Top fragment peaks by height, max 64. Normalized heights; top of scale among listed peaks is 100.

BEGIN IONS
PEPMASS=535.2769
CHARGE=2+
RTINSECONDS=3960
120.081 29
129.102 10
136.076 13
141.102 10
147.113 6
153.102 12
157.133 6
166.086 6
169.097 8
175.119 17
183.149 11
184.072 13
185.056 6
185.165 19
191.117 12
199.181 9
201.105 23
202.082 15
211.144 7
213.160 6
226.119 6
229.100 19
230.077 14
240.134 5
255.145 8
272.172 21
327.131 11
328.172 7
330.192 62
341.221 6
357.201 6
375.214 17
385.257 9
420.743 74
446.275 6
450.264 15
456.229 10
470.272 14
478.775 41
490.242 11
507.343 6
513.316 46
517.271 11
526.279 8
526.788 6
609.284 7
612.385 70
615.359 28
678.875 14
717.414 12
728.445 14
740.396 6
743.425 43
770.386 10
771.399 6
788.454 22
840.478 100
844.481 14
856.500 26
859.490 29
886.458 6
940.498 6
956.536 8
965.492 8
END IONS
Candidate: NDPMVQIPR
Estimated confidence: 0.99
Formula: C45H76N14O14S
Theoretical neutral mass: 1068.5386 Da
Mass error: +0.6 ppm
Backbone bonds with an ion: 7 of 8
Protein match: Diacylglycerol acyltransferase/mycolyltransferase Ag85C (fbpC, P9WQN9)
Position in protein: 235-243
Taxon: Mycobacterium tuberculosis
Precursor neutral mass: 1068.539 Da
Residues the ladder does not order: N1-D2
What each peak is:
- y1, 175.12
- y2, 272.17
- y3, 385.26
- y4, 513.32
- y5, 612.39
- y6, 743.43
- y7, 840.48
- y7^2+, 420.74
- b2, 230.08
- b3, 327.13
- y2-NH3, 255.15
- a2, 202.08
- internal-PMV, 328.17
- internal-VQI, 341.22
- internal-PMVQ, 456.23

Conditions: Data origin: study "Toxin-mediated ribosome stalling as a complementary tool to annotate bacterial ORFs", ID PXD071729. Organism(s): Mycobacterium tuberculosis H37Rv. The sample was digested using trypsin. Mass spectrometer: Orbitrap Eclipse.